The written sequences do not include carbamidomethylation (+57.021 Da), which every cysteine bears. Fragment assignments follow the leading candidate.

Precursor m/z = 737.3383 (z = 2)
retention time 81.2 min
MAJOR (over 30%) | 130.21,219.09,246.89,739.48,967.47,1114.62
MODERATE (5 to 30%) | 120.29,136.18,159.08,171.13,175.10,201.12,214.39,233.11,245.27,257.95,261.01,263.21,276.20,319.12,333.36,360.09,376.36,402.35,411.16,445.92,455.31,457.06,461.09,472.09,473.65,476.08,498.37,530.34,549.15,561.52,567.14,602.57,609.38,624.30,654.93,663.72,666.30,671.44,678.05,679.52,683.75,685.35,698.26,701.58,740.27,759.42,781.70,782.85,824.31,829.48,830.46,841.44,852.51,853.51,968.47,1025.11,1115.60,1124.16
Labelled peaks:
175.10 → y_1
276.20 → y_2
333.36 → y_3
461.09 → y_4
624.30 → y_5
739.48 → y_6
852.51 → y_7
967.47 → y_8
1114.62 → y_9
246.89 → b_2
360.09 → b_3
219.09 → a_2
136.18 → Y immonium
853.51 → y_7 13C
968.47 → y_8 13C
1115.60 → y_9 13C
Interpretation: DMIFDIDYQGTR
Match probability: 0.99
Not ruled out: none
PTMs: none; Molecular formula: C64H96N16O22S; Theoretical neutral mass: 1472.6606 Da; Intensity explained: 45%; Bond coverage: 10 of 11; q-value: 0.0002; Protein match: Guanylate kinase (gmk, A0A1S1P5K1); Protein's organism: Methylorubrum extorquens; Residues whose order the peaks leave open: D1-M2

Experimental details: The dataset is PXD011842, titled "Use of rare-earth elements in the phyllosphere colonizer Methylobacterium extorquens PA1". The sample under study is from Methylorubrum extorquens PA1. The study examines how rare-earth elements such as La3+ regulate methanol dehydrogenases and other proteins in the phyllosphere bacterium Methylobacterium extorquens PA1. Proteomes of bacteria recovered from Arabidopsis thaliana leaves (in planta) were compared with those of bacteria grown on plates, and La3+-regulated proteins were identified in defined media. Sample conditions: strain: PA1; material: bacterial cells. Digestion was done with trypsin. These are HCD spectra acquired on Orbitrap Fusion. MS2 resolution: low (0.5 m/z tolerance).